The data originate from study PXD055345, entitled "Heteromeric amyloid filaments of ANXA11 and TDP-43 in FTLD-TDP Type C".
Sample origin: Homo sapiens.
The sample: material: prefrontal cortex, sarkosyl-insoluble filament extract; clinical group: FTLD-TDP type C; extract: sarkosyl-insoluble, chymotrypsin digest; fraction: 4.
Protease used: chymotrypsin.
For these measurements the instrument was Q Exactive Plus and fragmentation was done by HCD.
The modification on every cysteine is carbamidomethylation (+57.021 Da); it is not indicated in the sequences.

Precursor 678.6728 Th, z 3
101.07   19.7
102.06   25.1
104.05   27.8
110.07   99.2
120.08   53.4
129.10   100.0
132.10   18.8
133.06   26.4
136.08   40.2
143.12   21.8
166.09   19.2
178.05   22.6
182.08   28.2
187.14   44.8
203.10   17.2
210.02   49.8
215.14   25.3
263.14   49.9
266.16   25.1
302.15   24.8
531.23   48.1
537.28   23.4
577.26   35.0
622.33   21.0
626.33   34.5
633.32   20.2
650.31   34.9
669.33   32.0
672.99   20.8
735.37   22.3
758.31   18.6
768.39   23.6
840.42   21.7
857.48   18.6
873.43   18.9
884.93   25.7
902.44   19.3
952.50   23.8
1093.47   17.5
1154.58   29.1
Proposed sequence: HKGIQEEMEALVKDHGVN
P(correct): 0.90
Molecular formula: C86H140N26O29S | Calculated mass: 2033.0000 Da | Error: -1.7 ppm | Protein match: Dihydropyrimidinase-related protein 2 (DPYSL2, Q16555) | Neutral mass: 2032.997 Da | Order taken from the database: H1-K2, G3-E9, K13-H15, G16-V17
Peak labels: 101.07 -> immonium Q | 102.06 -> immonium E | 104.05 -> immonium M | 110.07 -> immonium H | 133.06 -> y1 | 266.16 -> b2 | 577.26 -> b10^2 | 669.33 -> y6 | 672.99 -> parent-NH3^3 | 768.39 -> y7 | 873.43 -> b15^2 | 884.93 -> y16^2 | 952.50 -> y9